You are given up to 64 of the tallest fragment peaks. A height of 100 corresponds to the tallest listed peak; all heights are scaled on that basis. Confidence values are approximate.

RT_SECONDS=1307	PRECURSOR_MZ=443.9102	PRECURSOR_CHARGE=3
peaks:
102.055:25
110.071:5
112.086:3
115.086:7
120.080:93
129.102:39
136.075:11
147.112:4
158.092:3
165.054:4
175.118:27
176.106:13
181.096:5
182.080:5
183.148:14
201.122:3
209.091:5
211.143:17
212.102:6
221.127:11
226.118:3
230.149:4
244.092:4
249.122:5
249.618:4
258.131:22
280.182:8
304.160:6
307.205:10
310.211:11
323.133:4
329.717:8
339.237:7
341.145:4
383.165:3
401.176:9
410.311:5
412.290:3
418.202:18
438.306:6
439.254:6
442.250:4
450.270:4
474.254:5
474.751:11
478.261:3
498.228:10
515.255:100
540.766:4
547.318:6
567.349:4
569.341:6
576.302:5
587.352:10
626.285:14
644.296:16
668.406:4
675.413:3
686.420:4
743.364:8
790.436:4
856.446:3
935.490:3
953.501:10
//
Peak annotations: 175.118 [y1]; 304.160 [y2]; 418.202 [y3]; 515.255 [y4]; 258.131 [y4++]; 644.296 [y5]; 743.364 [y6]; 856.446 [y7]; 953.501 [y8]; 249.122 [b2]; 587.352 [b5]; 686.420 [b6]; 158.092 [y1-NH3]; 401.176 [y3-NH3]; 498.228 [y4-NH3]; 249.618 [y4-NH3++]; 626.285 [y5-H2O]; 935.490 [y8-H2O]; 569.341 [b5-H2O]; 668.406 [b6-H2O]; 221.127 [a2]; 183.148 [int PL-CO]; 211.143 [int PL]; 212.102 [int PN]; 230.149 [int TK]; 244.092 [int NE]; 310.211 [int PLV]; 323.133 [int EPN-H2O]; 339.237 [int KPL]; 341.145 [int EPN]; 438.306 [int KPLV]; 439.254 [int PLVE]; 102.055 [E immonium]; 112.086 [R-NH3 immonium]; 120.080 [F immonium]
Top candidate: FTKPLVEPNER
Confidence: 99%
Mods: none
Theoretical neutral mass: 1328.7089 Da
Error: -0.1 ppm
Matched intensity: 72%
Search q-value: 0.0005
Protein's organism: Phaeodactylum tricornutum
Measured neutral mass: 1328.709 Da
Cleavage: one end was not made by the enzyme

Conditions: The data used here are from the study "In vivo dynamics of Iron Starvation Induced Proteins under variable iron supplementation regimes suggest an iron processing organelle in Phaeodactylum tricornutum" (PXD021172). Taxon: Phaeodactylum tricornutum. Experimental condition: material: cells. The sample was digested using trypsin. Spectrometer: Q Exactive Plus.